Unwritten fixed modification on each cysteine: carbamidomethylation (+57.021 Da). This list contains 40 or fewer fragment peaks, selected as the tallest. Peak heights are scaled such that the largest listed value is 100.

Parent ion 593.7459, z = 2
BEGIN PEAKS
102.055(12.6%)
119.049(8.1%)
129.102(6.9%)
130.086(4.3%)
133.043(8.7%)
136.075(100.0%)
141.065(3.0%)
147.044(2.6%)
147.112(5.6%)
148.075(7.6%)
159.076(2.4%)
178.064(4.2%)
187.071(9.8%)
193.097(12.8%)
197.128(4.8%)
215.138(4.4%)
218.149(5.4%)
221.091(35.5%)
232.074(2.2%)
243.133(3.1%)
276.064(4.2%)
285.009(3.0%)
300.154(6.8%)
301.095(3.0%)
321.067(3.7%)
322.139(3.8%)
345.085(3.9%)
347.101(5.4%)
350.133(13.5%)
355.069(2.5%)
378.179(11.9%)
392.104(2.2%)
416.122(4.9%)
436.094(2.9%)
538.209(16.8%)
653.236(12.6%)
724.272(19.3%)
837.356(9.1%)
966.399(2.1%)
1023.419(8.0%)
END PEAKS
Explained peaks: 102.055 [imm(E)] | 129.102 [y1-H2O] | 130.086 [y1-NH3] | 133.043 [imm(C(cam))] | 136.075 [imm(Y)] | 147.112 [y1] | 159.076 [int(GE-CO)] | 187.071 [int(GE)] | 193.097 [a2] | 215.138 [int(EL-CO)] | 218.149 [y2] | 221.091 [b2] | 232.074 [int(CA)] | 243.133 [int(EL)] | 276.064 [int(DC)] | 300.154 [int(GEL)] | 321.067 [int(CC)] | 322.139 [a3] | 347.101 [int(ADC)] | 350.133 [b3] | 378.179 [y3] | 392.104 [int(CCA)] | 436.094 [int(DCC)] | 538.209 [y4] | 653.236 [y5] | 724.272 [y6] | 837.356 [y7] | 966.399 [y8] | 1023.419 [y9]
Proposed sequence: YGELADCCAK 0.99
PTMs: only the fixed ones; Theoretical neutral mass: 1185.4794 Da; Error: -1.9 ppm; Explained intensity: 88%; Bonds covered: 9 of 9; Species: Rattus norvegicus; Measured neutral mass: 1185.477 Da; Peptide ends: one end was not made by the enzyme; Residues the ladder does not order: none

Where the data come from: Derived from Rattus norvegicus. Sample details: method: nanoLC-MS/MS, data-dependent acquisition, label-free. Digestion was done with trypsin.